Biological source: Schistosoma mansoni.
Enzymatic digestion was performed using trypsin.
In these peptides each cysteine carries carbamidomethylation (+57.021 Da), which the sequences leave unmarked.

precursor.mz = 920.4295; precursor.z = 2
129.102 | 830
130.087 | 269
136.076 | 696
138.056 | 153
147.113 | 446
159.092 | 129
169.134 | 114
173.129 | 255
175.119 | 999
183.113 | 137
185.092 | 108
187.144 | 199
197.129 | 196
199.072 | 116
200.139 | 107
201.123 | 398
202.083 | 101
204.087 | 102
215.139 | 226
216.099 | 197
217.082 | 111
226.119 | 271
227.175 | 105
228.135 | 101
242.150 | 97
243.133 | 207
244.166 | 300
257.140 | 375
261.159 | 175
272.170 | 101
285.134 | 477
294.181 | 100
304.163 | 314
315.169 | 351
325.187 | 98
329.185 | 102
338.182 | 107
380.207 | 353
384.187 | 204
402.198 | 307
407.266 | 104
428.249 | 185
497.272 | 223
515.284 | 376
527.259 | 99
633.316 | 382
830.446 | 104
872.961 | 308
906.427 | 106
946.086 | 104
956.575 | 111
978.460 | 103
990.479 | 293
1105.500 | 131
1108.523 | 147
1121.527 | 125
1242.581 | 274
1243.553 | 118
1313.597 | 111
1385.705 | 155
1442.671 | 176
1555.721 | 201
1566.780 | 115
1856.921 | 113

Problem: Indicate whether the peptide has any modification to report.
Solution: No, none to report.

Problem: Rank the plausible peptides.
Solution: HFLEAHDLEDISEER
Match probability: 99%

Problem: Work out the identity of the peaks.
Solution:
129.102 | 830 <none>
130.087 | 269 <none>
136.076 | 696 <none>
138.056 | 153 <none>
147.113 | 446 <none>
159.092 | 129 <none>
169.134 | 114 <none>
173.129 | 255 <none>
175.119 | 999 <y1>
183.113 | 137 <none>
185.092 | 108 <none>
187.144 | 199 <none>
197.129 | 196 <none>
199.072 | 116 <none>
200.139 | 107 <none>
201.123 | 398 <none>
202.083 | 101 <none>
204.087 | 102 <none>
215.139 | 226 <none>
216.099 | 197 <none>
217.082 | 111 <none>
226.119 | 271 <none>
227.175 | 105 <none>
228.135 | 101 <none>
242.150 | 97 <none>
243.133 | 207 <none>
244.166 | 300 <none>
257.140 | 375 <a2>
261.159 | 175 <none>
272.170 | 101 <none>
285.134 | 477 <b2>
294.181 | 100 <none>
304.163 | 314 <y2>
315.169 | 351 <none>
325.187 | 98 <none>
329.185 | 102 <none>
338.182 | 107 <none>
380.207 | 353 <b3-18>
384.187 | 204 <none>
402.198 | 307 <none>
407.266 | 104 <none>
428.249 | 185 <none>
497.272 | 223 <none>
515.284 | 376 <none>
527.259 | 99 <b4>
633.316 | 382 <y5>
830.446 | 104 <none>
872.961 | 308 <none>
906.427 | 106 <none>
946.086 | 104 <none>
956.575 | 111 <none>
978.460 | 103 <none>
990.479 | 293 <y8>
1105.500 | 131 <y9>
1108.523 | 147 <none>
1121.527 | 125 <none>
1242.581 | 274 <none>
1243.553 | 118 <none>
1313.597 | 111 <y11>
1385.705 | 155 <none>
1442.671 | 176 <none>
1555.721 | 201 <y13>
1566.780 | 115 <none>
1856.921 | 113 <none>

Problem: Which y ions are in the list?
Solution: y1, y2, y5, y8, y9, y11 and y13.